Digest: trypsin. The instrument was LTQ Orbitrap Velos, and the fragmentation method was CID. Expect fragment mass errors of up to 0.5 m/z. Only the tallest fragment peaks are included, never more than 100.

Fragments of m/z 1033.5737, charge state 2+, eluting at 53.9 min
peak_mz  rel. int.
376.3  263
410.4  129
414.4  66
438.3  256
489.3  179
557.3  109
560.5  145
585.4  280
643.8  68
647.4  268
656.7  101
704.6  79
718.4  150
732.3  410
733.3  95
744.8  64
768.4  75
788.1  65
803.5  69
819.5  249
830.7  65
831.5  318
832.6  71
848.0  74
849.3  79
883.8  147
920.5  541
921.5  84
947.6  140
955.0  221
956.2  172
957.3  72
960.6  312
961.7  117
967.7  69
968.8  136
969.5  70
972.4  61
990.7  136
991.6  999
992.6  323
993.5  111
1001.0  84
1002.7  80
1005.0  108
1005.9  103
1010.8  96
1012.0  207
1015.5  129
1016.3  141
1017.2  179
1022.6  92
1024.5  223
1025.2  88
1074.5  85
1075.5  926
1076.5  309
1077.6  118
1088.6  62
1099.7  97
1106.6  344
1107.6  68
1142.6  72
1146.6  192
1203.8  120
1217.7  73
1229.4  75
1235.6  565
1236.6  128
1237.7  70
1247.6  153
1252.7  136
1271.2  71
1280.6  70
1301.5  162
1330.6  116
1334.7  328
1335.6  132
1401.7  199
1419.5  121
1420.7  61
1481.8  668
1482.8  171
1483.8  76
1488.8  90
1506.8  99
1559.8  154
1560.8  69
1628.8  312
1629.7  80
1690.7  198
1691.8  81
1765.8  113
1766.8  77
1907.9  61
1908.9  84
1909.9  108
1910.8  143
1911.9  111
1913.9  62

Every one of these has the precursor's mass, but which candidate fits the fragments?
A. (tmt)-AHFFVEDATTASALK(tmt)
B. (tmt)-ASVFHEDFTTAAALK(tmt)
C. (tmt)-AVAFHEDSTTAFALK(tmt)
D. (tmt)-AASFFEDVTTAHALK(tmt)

(tmt)-AHFFVEDATTASALK(tmt), candidate A. In terms of matched b and y ions, the counts are 26 for A, 10 for B, 8 for C and 9 for D.

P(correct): 99%
Ion assignments: y1 376.3, b2 438.3, y2 489.3, a3 557.3, y3 560.5, b3 585.4, y4 647.4, y5 718.4, b4 732.3, b4 isotope 733.3, a5 803.5, y6 819.5, b5 831.5, b5 isotope 832.6, y7 920.5, y7 isotope 921.5, b6 960.6, b6 isotope 961.7, y8 991.6, y8 isotope 992.6, precursor-H2O^2+ 1024.5, b7 1075.5, b7 isotope 1076.5, y9-H2O 1088.6, y9 1106.6, y9 isotope 1107.6, b8 1146.6, y10-H2O 1217.7, y10 1235.6, y10 isotope 1236.6, b9 1247.6, b10-H2O 1330.6, y11 1334.7, y11 isotope 1335.6, b11-H2O 1401.7, b11 1419.5, b11 isotope 1420.7, y12 1481.8, y12 isotope 1482.8, b12-H2O 1488.8, b12 1506.8, b13-H2O 1559.8, b13-H2O isotope 1560.8, y13 1628.8, y13 isotope 1629.7, b14 1690.7, b14 isotope 1691.8, y14 1765.8, y14 isotope 1766.8